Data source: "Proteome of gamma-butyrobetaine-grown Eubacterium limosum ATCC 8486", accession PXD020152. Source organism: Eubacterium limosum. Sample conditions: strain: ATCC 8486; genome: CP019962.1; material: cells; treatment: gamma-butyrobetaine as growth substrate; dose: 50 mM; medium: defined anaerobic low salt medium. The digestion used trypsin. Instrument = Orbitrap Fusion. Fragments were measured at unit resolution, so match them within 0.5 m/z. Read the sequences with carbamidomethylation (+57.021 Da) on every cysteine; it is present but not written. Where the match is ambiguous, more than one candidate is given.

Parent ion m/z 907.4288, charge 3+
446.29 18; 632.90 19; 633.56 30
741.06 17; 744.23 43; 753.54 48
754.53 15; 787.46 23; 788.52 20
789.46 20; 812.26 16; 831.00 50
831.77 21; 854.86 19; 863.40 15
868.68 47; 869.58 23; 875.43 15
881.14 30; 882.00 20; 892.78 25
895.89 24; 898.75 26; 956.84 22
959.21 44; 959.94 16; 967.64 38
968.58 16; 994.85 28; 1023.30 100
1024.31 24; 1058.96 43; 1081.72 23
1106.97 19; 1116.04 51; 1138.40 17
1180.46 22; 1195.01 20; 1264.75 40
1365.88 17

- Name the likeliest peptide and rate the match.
  DDMENAGAIWHDTPSIVDGHIISAR (99%)

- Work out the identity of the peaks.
  * 1023.30 = y19++
* 1116.04 = y21++
* 831.00 = y23+++
* 753.54 = y7+
* 868.68 = y8+
* 959.21 = y17++
* 744.23 = y21+++
* 1058.96 = y20++
* 1264.75 = y12+
* 967.64 = y9+
* 994.85 = y18++
* 869.58 = y8+ 13C
* 787.46 = y22+++ or b8-NH3+
* 1081.72 = b20++
* 1180.46 = y22++
* 1195.01 = b22++
* 632.90 = y12++
* 446.29 = y4+
* 741.06 = y14++
* 1138.40 = b21++
* 1365.88 = y13+
* 968.58 = y9+ 13C
* 812.26 = b15-H2O++ or b15-NH3++
* 754.53 = y7+ 13C

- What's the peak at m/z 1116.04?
  Assignment for m/z 1116.04: y21++, i.e. the last 21 residues (NAGAIWHDTPSIVDGHIISAR), charge 2+.

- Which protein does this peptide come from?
  Protease (B2M23_05825, A0AAC9QSS5), residues 129 to 153.